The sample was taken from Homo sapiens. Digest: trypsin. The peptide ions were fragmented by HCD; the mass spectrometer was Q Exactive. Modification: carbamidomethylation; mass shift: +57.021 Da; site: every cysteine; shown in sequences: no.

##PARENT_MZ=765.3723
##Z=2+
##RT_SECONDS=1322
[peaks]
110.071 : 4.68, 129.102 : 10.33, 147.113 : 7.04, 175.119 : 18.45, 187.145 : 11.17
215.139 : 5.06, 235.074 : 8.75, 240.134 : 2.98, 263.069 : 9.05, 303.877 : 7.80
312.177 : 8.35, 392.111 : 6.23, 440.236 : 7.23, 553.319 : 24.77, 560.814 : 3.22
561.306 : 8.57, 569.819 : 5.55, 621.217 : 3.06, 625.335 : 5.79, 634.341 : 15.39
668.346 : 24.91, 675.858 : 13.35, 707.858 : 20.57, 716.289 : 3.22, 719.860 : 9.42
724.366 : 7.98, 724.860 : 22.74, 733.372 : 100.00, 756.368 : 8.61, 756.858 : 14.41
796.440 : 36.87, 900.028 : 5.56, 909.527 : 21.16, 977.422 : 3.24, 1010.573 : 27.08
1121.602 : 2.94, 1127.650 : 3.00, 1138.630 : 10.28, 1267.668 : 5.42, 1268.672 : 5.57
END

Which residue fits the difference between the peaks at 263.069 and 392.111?
The separation is 129.042, consistent with glutamate (E) at residue mass 129.043.

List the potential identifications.
N(deam)M(ox)EQTIKDLQHR
Probability correct: 0.99

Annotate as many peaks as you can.
110.071 (H immonium), 175.119 (y1), 187.145 (internal TI-CO), 215.139 (internal TI), 235.074 (a2), 263.069 (b2), 312.177 (y2), 392.111 (b3), 440.236 (y3), 553.319 (y4), 560.814 (y9-H2O(2+)), 561.306 (y9-NH3(2+)), 569.819 (y9(2+)), 621.217 (b5), 625.335 (y10-H2O(2+)), 634.341 (y10(2+)), 668.346 (y5), 675.858 (y11-CH4SO(2+)), 707.858 (y11(2+)), 716.289 (b6-H2O), 733.372 (p-CH4SO(2+)), 756.368 (p-H2O(2+)), 756.858 (p-NH3(2+)), 796.440 (y6), 909.527 (y7), 977.422 (b8), 1010.573 (y8), 1121.602 (y9-NH3), 1138.630 (y9), 1267.668 (y10), 1268.672 (y10 iso1)

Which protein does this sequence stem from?
Myosin-6 (MYH6, P13533), residues 1787 to 1798 (other genes whose proteins hold it: 1).

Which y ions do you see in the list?
y1, y2, y3, y4, y5, y6, y7, y8, y9, y10 and y11.

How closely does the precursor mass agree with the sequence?
From the calculated m/z, 765.3725, an error of -0.2 ppm follows.